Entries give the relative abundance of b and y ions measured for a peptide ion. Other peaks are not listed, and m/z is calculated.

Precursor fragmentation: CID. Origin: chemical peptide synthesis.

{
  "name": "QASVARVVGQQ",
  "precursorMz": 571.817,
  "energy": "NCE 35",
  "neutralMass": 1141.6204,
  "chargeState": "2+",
  "msms": [[275.135,3,"y2"],[332.156,33,"y3"],[386.203,6,"b4"],[406.243,1,"b8(2+)"],[431.225,11,"y4"],[457.241,4,"b5"],[472.270,3,"y9(2+)"],[498.783,8,"b10(2+)"],[507.788,6,"y10(2+)"],[530.293,7,"y5"],[613.342,7,"b6"],[686.394,10,"y6"],[712.410,16,"b7"],[757.432,29,"y7"],[811.478,100,"b8"],[856.500,3,"y8"],[868.500,11,"b9"],[943.532,1,"y9"],[996.559,18,"b10"]]
}

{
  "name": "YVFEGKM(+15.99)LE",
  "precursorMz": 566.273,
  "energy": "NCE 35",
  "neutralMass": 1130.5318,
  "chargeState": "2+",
  "msms": [[261.145,8,"y2"],[263.139,35,"b2"],[408.180,2,"y3"],[410.207,8,"b3"],[435.207,33,"y7(2+)"],[436.205,5,"b7(2+)"],[484.742,1,"y8(2+)"],[492.747,14,"b8(2+)"],[536.275,5,"y4"],[539.250,15,"b4"],[593.296,31,"y5"],[722.339,19,"y6"],[724.366,4,"b6"],[869.407,100,"y7"],[871.402,15,"b7"],[984.486,25,"b8"]]
}

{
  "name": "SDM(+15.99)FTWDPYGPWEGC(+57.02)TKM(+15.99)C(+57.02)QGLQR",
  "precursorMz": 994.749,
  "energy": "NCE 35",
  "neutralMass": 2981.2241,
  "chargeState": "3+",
  "msms": [[350.102,2,"b3"],[416.262,1,"y3"],[473.283,1,"y4"],[497.170,2,"b4"],[569.279,1,"y9(2+)"],[598.218,6,"b5"],[601.342,1,"y5"],[677.805,6,"y11(2+)"],[742.326,2,"y12(2+)"],[761.372,1,"y6"],[784.297,6,"b6"],[835.366,3,"y13(2+)"],[883.892,8,"y14(2+)"],[899.324,12,"b7"],[908.408,2,"y7"],[912.403,19,"y15(2+)"],[1042.461,100,"y17(2+)"],[1099.974,55,"y18(2+)"],[1159.440,4,"b9"],[1191.452,1,"b19(2+)"],[1193.014,47,"y19(2+)"],[1216.462,2,"b10"],[1243.538,26,"y20(2+)"],[1317.072,12,"y21(2+)"],[1628.636,1,"b13"]]
}

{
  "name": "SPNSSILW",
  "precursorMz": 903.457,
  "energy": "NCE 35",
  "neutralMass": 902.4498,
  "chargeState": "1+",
  "msms": [[299.135,25,"b3"],[318.181,2,"y2"],[386.167,10,"b4"],[473.199,9,"b5"],[586.283,64,"b6"],[699.367,100,"b7"],[719.372,7,"y6"],[816.425,5,"y7"]]
}

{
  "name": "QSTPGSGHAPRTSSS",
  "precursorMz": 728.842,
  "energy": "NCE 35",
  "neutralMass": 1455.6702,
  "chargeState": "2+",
  "msms": [[570.773,100,"y12(2+)"],[615.273,9,"b7"],[621.297,43,"y13(2+)"],[634.315,70,"y6"],[664.813,13,"y14(2+)"],[676.321,22,"b14(2+)"],[705.353,35,"y7"],[752.332,4,"b8"],[823.369,22,"b9"],[842.411,9,"y8"],[899.433,13,"y9"],[986.465,4,"y10"],[1043.486,4,"y11"],[1140.539,43,"y12"]]
}

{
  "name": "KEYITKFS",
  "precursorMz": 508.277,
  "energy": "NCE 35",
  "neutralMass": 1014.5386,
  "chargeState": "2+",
  "msms": [[241.634,1,"y4(2+)"],[253.118,49,"y2"],[258.145,10,"b2"],[381.213,13,"y3"],[382.221,4,"b6(2+)"],[421.208,9,"b3"],[444.229,2,"y7(2+)"],[455.755,100,"b7(2+)"],[482.261,29,"y4"],[534.292,16,"b4"],[595.345,16,"y5"],[635.340,21,"b5"],[758.408,60,"y6"],[763.435,82,"b6"],[887.451,62,"y7"],[910.503,3,"b7"]]
}

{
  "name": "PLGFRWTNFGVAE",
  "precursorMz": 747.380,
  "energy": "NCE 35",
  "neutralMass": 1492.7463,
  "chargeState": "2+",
  "msms": [[219.098,4,"y2"],[268.166,2,"b3"],[318.166,2,"y3"],[375.187,6,"y4"],[415.234,2,"b4"],[429.735,1,"b7(2+)"],[486.756,9,"b8(2+)"],[522.256,9,"y5"],[540.267,2,"y9(2+)"],[560.290,13,"b9(2+)"],[571.335,15,"b5"],[588.801,47,"b10(2+)"],[613.801,9,"y10(2+)"],[636.299,6,"y6"],[638.335,80,"b11(2+)"],[642.312,4,"y11(2+)"],[673.854,100,"b12(2+)"],[698.854,4,"y12(2+)"],[757.414,9,"b6"],[858.462,17,"b7"],[923.426,4,"y8"],[972.505,26,"b8"],[1079.527,10,"y9"],[1119.573,23,"b9"],[1176.595,16,"b10"],[1226.595,3,"y10"],[1275.663,24,"b11"],[1283.617,14,"y11"],[1346.700,2,"b12"],[1396.701,1,"y12"]]
}

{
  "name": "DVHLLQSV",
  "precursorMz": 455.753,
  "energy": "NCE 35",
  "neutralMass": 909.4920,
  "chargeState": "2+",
  "msms": [[205.118,56,"y2"],[333.177,15,"y3"],[352.162,3,"b3"],[353.698,3,"b6(2+)"],[397.214,35,"b7(2+)"],[446.261,6,"y4"],[465.246,6,"b4"],[559.345,3,"y5"],[578.330,29,"b5"],[696.404,3,"y6"],[706.388,100,"b6"],[793.420,35,"b7"]]
}

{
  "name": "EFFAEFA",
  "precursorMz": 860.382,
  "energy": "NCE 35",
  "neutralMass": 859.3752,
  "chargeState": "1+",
  "msms": [[424.187,3,"b3"],[437.203,2,"y4"],[495.224,5,"b4"],[584.271,6,"y5"],[624.266,35,"b5"],[771.335,100,"b6"]]
}